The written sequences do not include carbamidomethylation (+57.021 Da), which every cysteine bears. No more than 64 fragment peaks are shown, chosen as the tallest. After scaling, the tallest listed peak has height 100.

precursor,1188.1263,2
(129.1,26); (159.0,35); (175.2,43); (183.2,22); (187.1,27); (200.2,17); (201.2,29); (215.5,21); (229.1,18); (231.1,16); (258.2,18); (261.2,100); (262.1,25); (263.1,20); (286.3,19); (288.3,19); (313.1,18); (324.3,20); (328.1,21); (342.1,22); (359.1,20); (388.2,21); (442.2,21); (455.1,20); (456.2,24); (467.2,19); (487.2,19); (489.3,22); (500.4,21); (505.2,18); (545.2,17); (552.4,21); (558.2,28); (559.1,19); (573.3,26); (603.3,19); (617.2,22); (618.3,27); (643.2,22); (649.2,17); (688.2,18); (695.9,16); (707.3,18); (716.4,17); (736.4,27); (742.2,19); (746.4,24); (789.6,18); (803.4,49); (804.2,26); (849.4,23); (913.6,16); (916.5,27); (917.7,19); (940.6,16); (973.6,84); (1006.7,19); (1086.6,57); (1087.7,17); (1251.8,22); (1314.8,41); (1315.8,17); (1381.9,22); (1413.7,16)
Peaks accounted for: y1 175.2 | y3 388.2 | y4 489.3 | y6 746.4 | y7 803.4 | y8 916.5 | y9 973.6 | y10 1086.6 | y12 1314.8 | y13 1413.7 | b2 201.2 | b6 573.3 | b7 736.4 | b8 849.4 | b2-H2O 183.2 | a3 288.3 | a6 545.2 | y7 M+1 804.2 | y8 M+1 917.7 | y10 M+1 1087.7 | y12 M+1 1315.8
Leading candidate: LSDAADYLLVEVLGLGEQTNVR
Match probability: 99%
Precursor mass error: +0.0 ppm
Protein match: Polyketide synthase (pks, Q3L885)
Position in protein: 1528-1549
Species: Mycolicibacterium smegmatis
Neutral mass: 2374.238 Da
Residues the ladder does not order: L1-S2, D3-D6, E11-V12, E17-Q18, N20-V21

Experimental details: Species: Mycolicibacterium smegmatis. Sample details: material: whole cells; medium: Middlebrook 7H9; time: mid-exponential phase (OD600 0.8); genotype: wild type. Cleaved with trypsin. MS/MS acquired on Orbitrap Fusion. MS2 resolution: low (0.5 m/z tolerance).